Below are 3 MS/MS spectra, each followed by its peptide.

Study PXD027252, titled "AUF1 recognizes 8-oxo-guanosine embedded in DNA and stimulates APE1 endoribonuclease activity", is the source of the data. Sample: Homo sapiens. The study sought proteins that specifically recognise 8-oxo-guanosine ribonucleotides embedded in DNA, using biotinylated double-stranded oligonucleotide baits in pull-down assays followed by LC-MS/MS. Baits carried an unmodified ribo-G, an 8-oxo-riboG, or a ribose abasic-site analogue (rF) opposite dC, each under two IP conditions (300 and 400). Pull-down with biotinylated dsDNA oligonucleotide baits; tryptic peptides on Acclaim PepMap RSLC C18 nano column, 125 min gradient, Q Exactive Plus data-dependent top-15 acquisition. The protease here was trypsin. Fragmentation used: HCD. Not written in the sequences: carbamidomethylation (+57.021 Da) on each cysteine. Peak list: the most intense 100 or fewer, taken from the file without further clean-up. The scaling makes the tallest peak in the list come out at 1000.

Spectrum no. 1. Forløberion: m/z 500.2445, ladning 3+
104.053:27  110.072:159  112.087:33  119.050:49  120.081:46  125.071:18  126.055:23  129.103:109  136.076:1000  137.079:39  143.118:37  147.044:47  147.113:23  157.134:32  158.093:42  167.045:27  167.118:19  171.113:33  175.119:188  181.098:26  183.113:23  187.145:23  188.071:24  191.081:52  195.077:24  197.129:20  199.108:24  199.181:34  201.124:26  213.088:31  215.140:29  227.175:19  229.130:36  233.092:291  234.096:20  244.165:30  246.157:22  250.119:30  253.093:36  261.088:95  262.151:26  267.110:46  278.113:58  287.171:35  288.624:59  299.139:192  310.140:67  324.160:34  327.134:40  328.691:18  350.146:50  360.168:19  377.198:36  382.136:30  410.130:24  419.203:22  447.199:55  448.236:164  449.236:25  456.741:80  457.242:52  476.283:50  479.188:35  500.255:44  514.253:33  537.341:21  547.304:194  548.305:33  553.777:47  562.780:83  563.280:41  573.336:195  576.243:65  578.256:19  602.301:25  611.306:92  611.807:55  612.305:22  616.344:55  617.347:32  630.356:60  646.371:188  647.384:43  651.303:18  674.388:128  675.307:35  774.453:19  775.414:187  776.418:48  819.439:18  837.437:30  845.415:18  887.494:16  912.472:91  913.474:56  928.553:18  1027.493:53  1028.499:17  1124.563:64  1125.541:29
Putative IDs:
* YNPPDHEVVAMAR: very strong
Identified fragments: y(1) at 175.12 | y(2) at 246.16 | y(3) at 377.20 | y(4) at 448.24 | y(5) at 547.30 | y(6) at 646.37 | y(7) at 775.41 | y(8) at 912.47 | y(8) 2+ at 456.74 | y(9) at 1027.49 | y(9) 2+ at 514.25 | y(10) at 1124.56 | y(10) 2+ at 562.78 | y(11) 2+ at 611.31 | b(2) at 278.11 | y(1)-NH3 at 158.09 | y(2)-NH3 at 229.13 | y(3)-NH3 at 360.17 | y(10)-H2O 2+ at 553.78 | y(11)-H2O 2+ at 602.30 | b(2)-NH3 at 261.09 | a(2) at 250.12 | internal VA-CO at 143.12 | internal VA at 171.11 | internal PD at 213.09 | internal DH at 253.09 | internal HE at 267.11 | internal PPD at 310.14 | internal PDH at 350.15 | internal DHE at 382.14 | internal PPDH at 447.20 | internal PDHE at 479.19 | internal PPDHE at 576.24 | internal PDHEV at 578.26 | internal PPDHEV at 675.31 | imm. M at 104.05 | imm. H at 110.07 | imm. R-NH3 at 112.09 | imm. Y at 136.08 | imm. Y isotope at 137.08 | y(4) isotope at 449.24 | y(8) 2+ isotope at 457.24 | y(5) isotope at 548.31 | y(10) 2+ isotope at 563.28 | y(11) 2+ isotope at 611.81 | y(11) 2+ 2nd isotope at 612.31 | y(7) isotope at 776.42 | y(8) isotope at 913.47 | y(9) isotope at 1028.50

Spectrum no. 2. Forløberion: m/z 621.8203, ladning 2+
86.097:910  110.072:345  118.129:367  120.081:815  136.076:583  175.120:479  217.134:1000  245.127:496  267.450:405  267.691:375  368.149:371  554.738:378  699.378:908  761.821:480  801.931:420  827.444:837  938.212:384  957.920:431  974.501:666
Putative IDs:
* GNPFQFYLTR: strong
Identified fragments: y(1) at 175.12 | y(5) at 699.38 | y(6) at 827.44 | y(7) at 974.50 | internal PF-CO at 217.13 | internal PF at 245.13 | imm. L/I at 86.10 | imm. F at 120.08 | imm. Y at 136.08

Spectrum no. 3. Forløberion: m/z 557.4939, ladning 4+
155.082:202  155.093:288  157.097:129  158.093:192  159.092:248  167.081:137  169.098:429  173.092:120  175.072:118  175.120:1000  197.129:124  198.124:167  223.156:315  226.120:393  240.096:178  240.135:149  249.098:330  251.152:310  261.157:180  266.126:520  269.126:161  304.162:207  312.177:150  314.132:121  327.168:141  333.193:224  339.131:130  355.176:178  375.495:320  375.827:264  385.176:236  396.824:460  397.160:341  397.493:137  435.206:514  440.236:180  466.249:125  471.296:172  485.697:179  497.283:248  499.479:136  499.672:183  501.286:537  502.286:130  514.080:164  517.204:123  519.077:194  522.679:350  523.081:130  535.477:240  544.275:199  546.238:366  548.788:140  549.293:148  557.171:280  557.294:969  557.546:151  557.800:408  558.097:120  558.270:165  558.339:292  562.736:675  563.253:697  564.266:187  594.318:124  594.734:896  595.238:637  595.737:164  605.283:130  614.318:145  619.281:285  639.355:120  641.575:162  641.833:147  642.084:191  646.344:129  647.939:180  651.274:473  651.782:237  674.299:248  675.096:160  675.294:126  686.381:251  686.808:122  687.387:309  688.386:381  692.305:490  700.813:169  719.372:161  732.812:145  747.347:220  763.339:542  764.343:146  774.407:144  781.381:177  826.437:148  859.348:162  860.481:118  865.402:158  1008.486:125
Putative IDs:
* HQHM[Oxidation]HDRDDLYAEQMER: very strong
Identified fragments: y(1) at 175.12 | y(2) at 304.16 | y(3) at 435.21 | y(4) at 563.25 | y(5) at 692.31 | y(6) at 763.34 | b(2) at 266.13 | b(9) 2+ at 594.73 | b(9) 3+ at 396.82 | b(10) 2+ at 651.27 | b(11) 2+ at 732.81 | y(1)-NH3 at 158.09 | y(4)-NH3 at 546.24 | y(5)-H2O at 674.30 | b(2)-NH3 at 249.10 | b(3)-H2O at 385.18 | b(9) 3+ isotope at 397.16 | b(9) 3+ 2nd isotope at 397.49 | b(9) 2+ isotope at 595.24 | b(9) 2+ 2nd isotope at 595.74 | b(10) 2+ isotope at 651.78 | y(6) isotope at 764.34